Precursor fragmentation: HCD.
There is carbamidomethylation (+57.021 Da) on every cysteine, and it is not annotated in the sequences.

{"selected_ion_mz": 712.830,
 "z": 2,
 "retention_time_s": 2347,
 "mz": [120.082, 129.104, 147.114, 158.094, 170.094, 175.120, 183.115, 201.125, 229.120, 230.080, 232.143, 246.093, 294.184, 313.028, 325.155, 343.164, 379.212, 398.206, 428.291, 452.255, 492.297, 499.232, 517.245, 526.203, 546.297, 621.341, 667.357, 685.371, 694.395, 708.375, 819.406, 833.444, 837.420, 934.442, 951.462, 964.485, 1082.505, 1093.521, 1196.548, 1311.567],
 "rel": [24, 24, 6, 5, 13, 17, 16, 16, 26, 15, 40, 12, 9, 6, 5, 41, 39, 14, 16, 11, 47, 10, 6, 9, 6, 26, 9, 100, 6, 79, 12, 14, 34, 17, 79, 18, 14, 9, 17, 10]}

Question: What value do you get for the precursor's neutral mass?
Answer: 1423.645 Da, the result of (m/z minus 1.00728) times 2.

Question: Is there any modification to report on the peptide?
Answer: No, nothing to report.

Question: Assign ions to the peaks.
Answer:
120.082 imm F
158.094 y1-NH3
175.120 y1
201.125 a2
229.120 b2
230.080 internal DN
232.143 y2
246.093 internal NM
325.155 b3-H2O
343.164 b3
379.212 y3
492.297 y4
621.341 y5
708.375 y6
819.406 y7-H2O
837.420 y7
934.442 y8-NH3
951.462 y8
1082.505 y9
1196.548 y10
1311.567 y11

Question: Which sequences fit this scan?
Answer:
1. IDNMNESELFGR [0.99]

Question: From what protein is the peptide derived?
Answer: Peptidyl-prolyl cis-trans isomerase E (PPIE, Q9UNP9), residues 64 to 75.

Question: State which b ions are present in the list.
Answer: b2 and b3.